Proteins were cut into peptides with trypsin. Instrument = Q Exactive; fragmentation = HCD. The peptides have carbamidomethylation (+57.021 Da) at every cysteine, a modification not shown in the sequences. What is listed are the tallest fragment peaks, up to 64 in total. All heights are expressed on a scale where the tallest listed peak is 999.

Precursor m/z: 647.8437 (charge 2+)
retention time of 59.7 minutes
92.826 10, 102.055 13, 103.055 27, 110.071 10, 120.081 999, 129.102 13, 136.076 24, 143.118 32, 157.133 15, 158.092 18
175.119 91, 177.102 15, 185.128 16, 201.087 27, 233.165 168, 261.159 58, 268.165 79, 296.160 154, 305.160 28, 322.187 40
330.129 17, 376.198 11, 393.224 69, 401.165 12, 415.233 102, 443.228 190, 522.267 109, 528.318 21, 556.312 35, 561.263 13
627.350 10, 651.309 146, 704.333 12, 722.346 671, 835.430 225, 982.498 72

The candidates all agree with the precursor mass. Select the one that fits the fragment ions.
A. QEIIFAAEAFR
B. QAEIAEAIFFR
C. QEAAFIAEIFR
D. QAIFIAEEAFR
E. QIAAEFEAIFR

The answer is QAIFIAEEAFR, option D. Matched b and y fragment ions: 4 for A, 2 for B, 2 for C, 8 for D and 3 for E.

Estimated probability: 99%
Assignments:
m/z 102.055: immonium E
m/z 120.081: immonium F
m/z 157.133: int AI-CO
m/z 158.092: y1-NH3
m/z 175.119: y1
m/z 185.128: int AI
m/z 201.087: int AE
m/z 233.165: int IF-CO
m/z 261.159: int IF
m/z 296.160: b3-NH3
m/z 305.160: y2-NH3
m/z 322.187: y2
m/z 330.129: int AEE
m/z 376.198: y3-NH3
m/z 393.224: y3
m/z 401.165: int AEEA
m/z 443.228: b4-NH3
m/z 522.267: y4
m/z 556.312: b5-NH3
m/z 627.350: b6-NH3
m/z 651.309: y5
m/z 704.333: y6-H2O
m/z 722.346: y6
m/z 835.430: y7
m/z 982.498: y8